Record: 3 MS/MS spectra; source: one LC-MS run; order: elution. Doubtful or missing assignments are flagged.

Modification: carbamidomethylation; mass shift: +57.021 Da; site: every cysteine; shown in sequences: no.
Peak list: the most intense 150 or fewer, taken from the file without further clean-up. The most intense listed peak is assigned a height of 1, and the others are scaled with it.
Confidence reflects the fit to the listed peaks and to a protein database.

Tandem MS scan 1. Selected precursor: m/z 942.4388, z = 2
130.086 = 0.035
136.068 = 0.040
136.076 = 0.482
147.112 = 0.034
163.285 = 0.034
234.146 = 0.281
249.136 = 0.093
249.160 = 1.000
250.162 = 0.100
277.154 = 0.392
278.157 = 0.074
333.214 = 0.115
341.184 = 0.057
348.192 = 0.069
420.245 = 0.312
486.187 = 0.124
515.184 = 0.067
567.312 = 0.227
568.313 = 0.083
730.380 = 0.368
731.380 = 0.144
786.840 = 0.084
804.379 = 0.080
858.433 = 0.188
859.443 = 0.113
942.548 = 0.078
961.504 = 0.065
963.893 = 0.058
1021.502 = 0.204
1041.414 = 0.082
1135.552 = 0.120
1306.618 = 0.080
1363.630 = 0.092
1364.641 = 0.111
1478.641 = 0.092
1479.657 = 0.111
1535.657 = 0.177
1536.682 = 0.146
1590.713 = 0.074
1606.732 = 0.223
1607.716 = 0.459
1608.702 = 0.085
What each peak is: y1-NH3 (130.086); immonium Y (136.076); y1 (147.112); y2 (234.146); a2 (249.160); a2 M+1 (250.162); b2 (277.154); b2 M+1 (278.157); y3 (333.214); b3 (348.192); y4 (420.245); y5 (567.312); y5 M+1 (568.313); y6 (730.380); y6 M+1 (731.380); y7 (858.433); y7 M+1 (859.443); y8 (1021.502); y9 (1135.552); y11 (1306.618); y12 (1363.630); y12 M+1 (1364.641); y13 (1478.641); y13 M+1 (1479.657); y14 (1535.657); y15 (1606.732)
ID: YIAGN[Deamidated]GGNNYQYFSVSK as its M+1 isotope, probability 90%
Theoretical neutral mass: 1881.8533 Da
Cleavages seen: 14 of 16
Protein: Bacterial pre-peptidase domain protein (ANACAC_00641, B0MAR5)
Position in protein: 215-231
Precursor neutral mass: 1882.863 Da (M+1 peak)

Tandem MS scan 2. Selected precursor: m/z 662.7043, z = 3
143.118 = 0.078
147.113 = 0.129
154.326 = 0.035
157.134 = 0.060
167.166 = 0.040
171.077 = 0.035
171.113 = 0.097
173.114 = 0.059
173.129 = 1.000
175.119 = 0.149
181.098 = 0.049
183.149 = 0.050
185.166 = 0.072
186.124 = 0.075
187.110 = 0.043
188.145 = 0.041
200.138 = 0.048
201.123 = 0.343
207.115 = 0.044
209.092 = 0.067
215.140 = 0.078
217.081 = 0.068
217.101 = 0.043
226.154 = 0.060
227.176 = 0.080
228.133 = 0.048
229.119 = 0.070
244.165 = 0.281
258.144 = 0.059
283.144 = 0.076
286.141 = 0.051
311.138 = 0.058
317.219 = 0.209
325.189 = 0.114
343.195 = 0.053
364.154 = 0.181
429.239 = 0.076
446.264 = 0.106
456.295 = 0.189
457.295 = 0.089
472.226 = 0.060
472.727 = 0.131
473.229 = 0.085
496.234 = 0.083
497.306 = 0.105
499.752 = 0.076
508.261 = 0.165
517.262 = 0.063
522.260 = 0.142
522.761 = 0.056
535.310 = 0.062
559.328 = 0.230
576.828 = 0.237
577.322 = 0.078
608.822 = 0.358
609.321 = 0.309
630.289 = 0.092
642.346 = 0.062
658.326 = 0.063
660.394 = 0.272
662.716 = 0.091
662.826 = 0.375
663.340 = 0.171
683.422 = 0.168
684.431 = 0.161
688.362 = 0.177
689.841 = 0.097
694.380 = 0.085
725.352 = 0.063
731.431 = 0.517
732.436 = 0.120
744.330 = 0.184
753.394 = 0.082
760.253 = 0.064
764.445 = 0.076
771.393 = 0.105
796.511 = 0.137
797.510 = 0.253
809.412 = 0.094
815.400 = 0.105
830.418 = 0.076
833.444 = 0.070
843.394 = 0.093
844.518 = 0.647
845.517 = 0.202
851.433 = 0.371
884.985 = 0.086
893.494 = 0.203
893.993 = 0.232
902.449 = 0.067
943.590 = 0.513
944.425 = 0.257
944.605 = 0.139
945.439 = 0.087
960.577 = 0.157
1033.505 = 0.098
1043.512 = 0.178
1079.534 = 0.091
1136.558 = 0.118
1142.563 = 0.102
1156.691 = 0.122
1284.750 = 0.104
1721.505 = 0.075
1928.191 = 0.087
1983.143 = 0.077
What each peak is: int. LG-CO (143.118); y1 (147.113); int. LG (171.113); a2 (173.129); b2 (201.123); int. TI (215.140); b3 (258.144); y3 (317.219); y4-NH3 (429.239); y4 (446.264); b9 2+ (472.727); b9 2+ M+1 (473.229); b10 2+ (522.260); b10 2+ M+1 (522.761); y6 (660.394); y7 (731.431); y7 M+1 (732.436); y14 2+ (764.445); y8 (844.518); y8 M+1 (845.517); y17-NH3 2+ (884.985); y17 2+ (893.494); y17 2+ M+1 (893.993); y9 (943.590); b10 (1043.512); b11 (1142.563); y11 (1156.691); y12 (1284.750)
ID: SLGSNN[Deamidated]KQNVVLATIEGLK, probability 80% or SLGSN[Deamidated]NKQNVVLATIEGLK, probability 15%
Too few site-determining ions to place the modification firmly.
Protein: Small ribosomal subunit protein uS5 (rpsE, B0MGV4)
Position in protein: 130-148
Precursor neutral mass: 1985.091 Da

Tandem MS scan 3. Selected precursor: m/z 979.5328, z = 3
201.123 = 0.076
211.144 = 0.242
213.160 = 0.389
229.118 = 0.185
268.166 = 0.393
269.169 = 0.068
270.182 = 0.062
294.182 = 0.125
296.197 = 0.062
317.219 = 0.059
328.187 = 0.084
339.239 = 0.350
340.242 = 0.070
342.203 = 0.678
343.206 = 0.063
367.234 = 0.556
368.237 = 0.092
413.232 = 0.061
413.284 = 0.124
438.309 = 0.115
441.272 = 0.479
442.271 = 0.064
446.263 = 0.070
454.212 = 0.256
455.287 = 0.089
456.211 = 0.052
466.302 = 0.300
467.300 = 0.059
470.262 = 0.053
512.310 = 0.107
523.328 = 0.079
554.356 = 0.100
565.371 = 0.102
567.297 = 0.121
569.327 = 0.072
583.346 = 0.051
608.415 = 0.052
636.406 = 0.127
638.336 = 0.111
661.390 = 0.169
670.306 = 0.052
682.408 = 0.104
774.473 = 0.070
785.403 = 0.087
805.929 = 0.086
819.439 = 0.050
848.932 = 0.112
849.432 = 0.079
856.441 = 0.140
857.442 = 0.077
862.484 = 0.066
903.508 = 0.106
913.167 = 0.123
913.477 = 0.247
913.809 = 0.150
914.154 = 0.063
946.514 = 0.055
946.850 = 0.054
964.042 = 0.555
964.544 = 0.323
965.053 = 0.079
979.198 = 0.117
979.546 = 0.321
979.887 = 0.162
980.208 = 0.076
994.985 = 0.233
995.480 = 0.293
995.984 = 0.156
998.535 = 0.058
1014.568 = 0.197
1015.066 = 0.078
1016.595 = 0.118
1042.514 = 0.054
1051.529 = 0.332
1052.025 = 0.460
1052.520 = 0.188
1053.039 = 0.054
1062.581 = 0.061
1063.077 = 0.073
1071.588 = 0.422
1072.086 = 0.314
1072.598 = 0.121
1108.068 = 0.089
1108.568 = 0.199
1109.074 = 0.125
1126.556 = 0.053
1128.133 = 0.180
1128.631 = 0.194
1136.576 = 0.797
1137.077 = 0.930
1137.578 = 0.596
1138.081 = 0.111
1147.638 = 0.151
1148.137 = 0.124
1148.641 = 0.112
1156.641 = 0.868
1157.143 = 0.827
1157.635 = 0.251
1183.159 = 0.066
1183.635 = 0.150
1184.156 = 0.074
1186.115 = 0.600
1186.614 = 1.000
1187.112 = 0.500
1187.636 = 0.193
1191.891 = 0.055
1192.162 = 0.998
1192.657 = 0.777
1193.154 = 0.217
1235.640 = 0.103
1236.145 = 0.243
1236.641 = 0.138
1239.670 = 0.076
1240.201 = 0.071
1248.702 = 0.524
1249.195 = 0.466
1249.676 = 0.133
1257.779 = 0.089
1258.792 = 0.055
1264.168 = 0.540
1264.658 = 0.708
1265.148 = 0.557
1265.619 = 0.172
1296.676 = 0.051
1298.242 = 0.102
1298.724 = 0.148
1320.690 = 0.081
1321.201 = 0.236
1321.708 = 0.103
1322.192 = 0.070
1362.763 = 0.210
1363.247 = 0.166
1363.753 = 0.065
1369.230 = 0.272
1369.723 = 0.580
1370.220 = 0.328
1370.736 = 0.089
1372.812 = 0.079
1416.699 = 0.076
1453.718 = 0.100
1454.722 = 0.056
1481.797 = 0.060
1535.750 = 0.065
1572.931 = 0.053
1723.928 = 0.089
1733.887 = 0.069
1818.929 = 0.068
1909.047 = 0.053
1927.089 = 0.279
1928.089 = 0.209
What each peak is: int. PLG (268.166); int. PLG M+1 (269.169); int. LGV (270.182); y2 (294.182); b3 (296.197); int. VPLG (367.234); int. VPLG M+1 (368.237); a5 (438.309); y3 (454.212); b5 (466.302); int. PLGVVG (523.328); b6 (565.371); y4 (567.297); y5 (638.336); y6 (785.403); y15 2+ (848.932); y15 2+ M+1 (849.432); y7 (856.441); y7 M+1 (857.442); prec 3+ (979.198); y17 2+ (994.985); y17 2+ M+1 (995.480); y17 2+ M+2 (995.984); y9 (1042.514); y18 2+ (1051.529); y18 2+ M+1 (1052.025); y18 2+ M+2 (1052.520); y19 2+ (1108.068); y19 2+ M+1 (1108.568); y19 2+ M+2 (1109.074); y20 2+ (1136.576); y20 2+ M+1 (1137.077); y20 2+ M+2 (1137.578); y20 2+ M+3 (1138.081); y21 2+ (1186.115); y21 2+ M+1 (1186.614); y21 2+ M+2 (1187.112); y22 2+ (1235.640); y22 2+ M+1 (1236.145); y22 2+ M+2 (1236.641); y23 2+ (1264.168); y23 2+ M+1 (1264.658); y24 2+ (1320.690); y24 2+ M+1 (1321.201); y24 2+ M+2 (1321.708); y25 2+ (1369.230); y25 2+ M+1 (1369.723); y25 2+ M+2 (1370.220); y13 (1453.718); y13 M+1 (1454.722)
ID: VVPLGVVGIIYESRPNVTADAFALCFK as its M+1 isotope, probability 99%
Theoretical neutral mass: 2934.5677 Da
Cleavages seen: 18 of 26
Protein: Gamma-glutamyl phosphate reductase (proA, B0MDN2)
Position in protein: 109-135
Precursor neutral mass: 2935.577 Da (M+1 peak)

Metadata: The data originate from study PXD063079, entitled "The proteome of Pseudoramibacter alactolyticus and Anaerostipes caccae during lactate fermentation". The study covers Anaerostipes caccae and Pseudoramibacter alactolyticus. Digestion protease: trypsin. The instrument was Q Exactive, and the fragmentation method was HCD.